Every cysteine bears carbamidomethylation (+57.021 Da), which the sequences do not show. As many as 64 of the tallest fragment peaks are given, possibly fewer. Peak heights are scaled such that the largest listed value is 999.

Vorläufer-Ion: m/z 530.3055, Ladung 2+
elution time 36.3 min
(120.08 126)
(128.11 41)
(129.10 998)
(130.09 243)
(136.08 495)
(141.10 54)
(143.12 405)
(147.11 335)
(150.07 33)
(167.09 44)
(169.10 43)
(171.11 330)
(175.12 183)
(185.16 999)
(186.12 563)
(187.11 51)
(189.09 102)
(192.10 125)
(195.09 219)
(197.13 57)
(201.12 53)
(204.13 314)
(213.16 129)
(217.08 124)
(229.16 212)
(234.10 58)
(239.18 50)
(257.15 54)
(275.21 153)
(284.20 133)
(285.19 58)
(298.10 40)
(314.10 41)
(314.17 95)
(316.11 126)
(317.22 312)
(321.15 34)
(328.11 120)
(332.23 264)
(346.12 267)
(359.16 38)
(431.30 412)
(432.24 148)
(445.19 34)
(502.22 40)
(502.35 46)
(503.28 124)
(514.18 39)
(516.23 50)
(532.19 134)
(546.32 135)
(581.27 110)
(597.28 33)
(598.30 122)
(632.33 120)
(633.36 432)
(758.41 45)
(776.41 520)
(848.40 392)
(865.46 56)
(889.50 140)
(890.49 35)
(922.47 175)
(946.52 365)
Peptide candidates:
1. LGLE[+14.0157]SDVGKK | fairly confident
Molecular formula: C46H82N12O16
Calculated monoisotopic mass: 1058.5972 Da
Precursor error: -0.7 ppm
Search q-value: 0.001
From protein: Outer membrane protein beta-barrel domain-containing protein (TDE_2508, Q73JV3)
Taxon: Treponema denticola
Residues whose order the peaks leave open: none
Matched peaks:
| m/z | ion |
|---|---|
| 147.11 | y1 |
| 275.21 | y2 |
| 332.23 | y3 |
| 431.30 | y4 |
| 546.32 | y5 |
| 633.36 | y6 |
| 776.41 | y7 |
| 889.50 | y8 |
| 946.52 | y9 |
| 171.11 | b2 |
| 284.20 | b3 |
| 129.10 | y1-H2O |
| 130.09 | y1-NH3 |
| 758.41 | y7-H2O |
| 143.12 | a2 |
| 285.19 | internal-VGK |
| 314.17 | internal-GLE[+14.0157] |
| 328.11 | internal-E[+14.0157]SD-H2O |
| 346.12 | internal-E[+14.0157]SD |
| 359.16 | internal-SDVG |
| 445.19 | internal-E[+14.0157]SDV |

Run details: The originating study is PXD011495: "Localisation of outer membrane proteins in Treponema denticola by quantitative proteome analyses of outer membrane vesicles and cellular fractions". This sample is of Treponema denticola ATCC 35405 origin. Cleavage enzyme: trypsin. Note that the instrument was Q Exactive.